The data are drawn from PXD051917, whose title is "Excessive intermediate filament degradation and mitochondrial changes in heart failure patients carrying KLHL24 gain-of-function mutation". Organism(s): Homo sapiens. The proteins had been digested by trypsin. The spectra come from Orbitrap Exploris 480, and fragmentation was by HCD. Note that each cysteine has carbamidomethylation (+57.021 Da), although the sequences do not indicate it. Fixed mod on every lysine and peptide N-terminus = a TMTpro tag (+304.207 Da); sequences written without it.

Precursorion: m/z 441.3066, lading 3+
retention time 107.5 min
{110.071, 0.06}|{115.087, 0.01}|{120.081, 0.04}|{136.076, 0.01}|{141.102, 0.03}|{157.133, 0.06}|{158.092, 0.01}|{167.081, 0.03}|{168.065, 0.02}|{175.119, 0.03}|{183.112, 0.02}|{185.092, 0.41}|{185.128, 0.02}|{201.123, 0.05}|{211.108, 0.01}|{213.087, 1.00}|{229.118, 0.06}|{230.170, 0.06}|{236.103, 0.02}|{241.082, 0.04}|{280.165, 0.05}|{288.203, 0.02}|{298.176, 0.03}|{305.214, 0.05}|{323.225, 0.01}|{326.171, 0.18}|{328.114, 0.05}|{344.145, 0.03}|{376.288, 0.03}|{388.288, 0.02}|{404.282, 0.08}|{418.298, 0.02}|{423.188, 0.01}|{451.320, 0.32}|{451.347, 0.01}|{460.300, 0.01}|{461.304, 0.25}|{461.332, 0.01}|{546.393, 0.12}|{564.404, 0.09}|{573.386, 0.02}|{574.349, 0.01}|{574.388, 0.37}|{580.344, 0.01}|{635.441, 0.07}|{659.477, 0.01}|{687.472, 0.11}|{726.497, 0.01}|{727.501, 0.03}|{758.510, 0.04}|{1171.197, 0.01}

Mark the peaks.
305.214 is tag ion | 376.288 is a(1) | 404.282 is b(1) | 451.320 is y(1) | 461.304 is b(2) | 546.393 is a(3) | 564.404 is y(2) | 574.388 is b(3) | 635.441 is y(3) | 659.477 is a(4) | 687.472 is b(4) | 758.510 is b(5)

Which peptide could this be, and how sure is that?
{"VGLIALK": "99%"}

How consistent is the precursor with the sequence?
The calculated m/z comes out at 441.3069, for an error of -0.8 ppm.

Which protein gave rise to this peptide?
Large ribosomal subunit protein uL3m (MRPL3, P09001), residues 97 to 103.